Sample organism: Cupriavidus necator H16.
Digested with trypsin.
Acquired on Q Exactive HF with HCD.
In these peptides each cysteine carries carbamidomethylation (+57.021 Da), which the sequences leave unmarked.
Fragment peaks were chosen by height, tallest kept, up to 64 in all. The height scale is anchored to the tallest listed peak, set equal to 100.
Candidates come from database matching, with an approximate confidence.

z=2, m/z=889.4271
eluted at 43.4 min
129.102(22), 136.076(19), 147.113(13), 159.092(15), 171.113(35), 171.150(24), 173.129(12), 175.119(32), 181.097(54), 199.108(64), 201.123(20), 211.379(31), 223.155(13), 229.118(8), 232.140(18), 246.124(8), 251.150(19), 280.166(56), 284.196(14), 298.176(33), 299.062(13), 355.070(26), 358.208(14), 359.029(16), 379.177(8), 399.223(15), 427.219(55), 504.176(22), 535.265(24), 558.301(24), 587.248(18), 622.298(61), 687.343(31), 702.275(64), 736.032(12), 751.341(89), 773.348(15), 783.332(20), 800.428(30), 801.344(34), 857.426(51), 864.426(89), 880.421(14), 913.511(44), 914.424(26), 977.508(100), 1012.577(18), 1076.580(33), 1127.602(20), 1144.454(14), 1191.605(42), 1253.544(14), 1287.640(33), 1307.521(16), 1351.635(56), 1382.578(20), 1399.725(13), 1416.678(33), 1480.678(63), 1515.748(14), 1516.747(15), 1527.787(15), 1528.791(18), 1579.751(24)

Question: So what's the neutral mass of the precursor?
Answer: From (m/z − 1.00728) × 2 we get 1776.840 Da.

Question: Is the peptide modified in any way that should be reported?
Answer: Yes. Modification(s): oxidation on M14.

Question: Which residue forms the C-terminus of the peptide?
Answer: Arginine, symbol R.

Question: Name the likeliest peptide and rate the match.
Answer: PTVECDVLLESGVM(ox)GR, probability 0.99

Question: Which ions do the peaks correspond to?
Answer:
mz,ion
171.113,a2+
173.129,TV-CO internal
175.119,y1+
181.097,b2-H2O+
199.108,b2+
201.123,TV internal
229.118,VE internal
232.140,y2+
280.166,b3-H2O+
298.176,b3+
379.177,y3+
399.223,a4+
427.219,b4+
504.176,VECD internal
535.265,y5+
558.301,y6-CH4SO+
587.248,b5+
622.298,y6+
687.343,y7-CH4SO+
702.275,b6+
751.341,y7+
773.348,a7+
783.332,b7-H2O+
800.428,y8-CH4SO+
801.344,b7+
857.426,p-CH4SO++
864.426,y8+
880.421,p-H2O++
913.511,y9-CH4SO+
914.424,b8+
977.508,y9+
1012.577,y10-CH4SO+
1076.580,y10+
1127.602,y11-CH4SO+
1191.605,y11+
1287.640,y12-CH4SO+
1351.635,y12+
1416.678,y13-CH4SO+
1480.678,y13+
1515.748,y14-CH4SO+
1516.747,y14-CH4SO+ isotope
1579.751,y14+

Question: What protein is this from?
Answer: Enolase (eno, Q0KCE2), residues 19 to 34.

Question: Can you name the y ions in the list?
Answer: y1, y2, y3, y5, y6, y7, y8, y9, y10, y11, y12, y13 and y14.

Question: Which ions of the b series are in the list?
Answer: b2, b3, b4, b5, b6, b7 and b8.

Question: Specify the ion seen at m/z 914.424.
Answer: At m/z 914.424: b8+, corresponding to the first 8 residues (PTVECDVL), charge 1+.